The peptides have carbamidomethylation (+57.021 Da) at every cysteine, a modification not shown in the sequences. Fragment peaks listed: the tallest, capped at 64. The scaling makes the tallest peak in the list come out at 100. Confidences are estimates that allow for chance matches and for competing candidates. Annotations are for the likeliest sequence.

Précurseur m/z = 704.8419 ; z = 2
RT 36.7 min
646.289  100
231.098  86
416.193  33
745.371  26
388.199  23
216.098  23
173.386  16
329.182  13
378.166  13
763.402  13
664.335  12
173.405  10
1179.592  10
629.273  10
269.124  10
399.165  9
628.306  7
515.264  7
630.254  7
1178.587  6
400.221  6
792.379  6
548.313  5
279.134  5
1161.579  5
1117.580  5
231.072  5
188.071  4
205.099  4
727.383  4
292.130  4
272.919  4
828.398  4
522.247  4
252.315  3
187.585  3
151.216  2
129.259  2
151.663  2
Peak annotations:
mz,ion
646.289,y6
231.098,y2
416.193,int(PGNF)
216.098,b2
329.182,b3
378.166,y3
763.402,b7
664.335,b6
269.124,int(PGN)
1178.587,b11
400.221,b4
Peptide: SQIATYVPGNFPD
Confidence: 99%
Formula: C64H93N15O21
Calculated monoisotopic mass: 1407.6670 Da
Mass error: +1.6 ppm
Matched intensity: 62%
Cleavages seen: 7 of 12
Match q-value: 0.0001
Observed mass: 1407.669 Da
Specificity: one end was not made by the enzyme
Order taken from the database: S1-Q2, T5-Y6, P8-N10, P12-D13

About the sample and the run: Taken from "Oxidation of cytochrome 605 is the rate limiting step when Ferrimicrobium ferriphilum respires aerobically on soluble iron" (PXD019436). The sample was taken from Ferrimicrobium acidiphilum DSM 19497. Recorded for this sample: run type: fraction series; strain: DSM 19497; material: cells; fraction: basic reverse phase fraction 08. Peptides were produced with trypsin as the protease. The peptide ions were fragmented by HCD; the mass spectrometer was Orbitrap Fusion.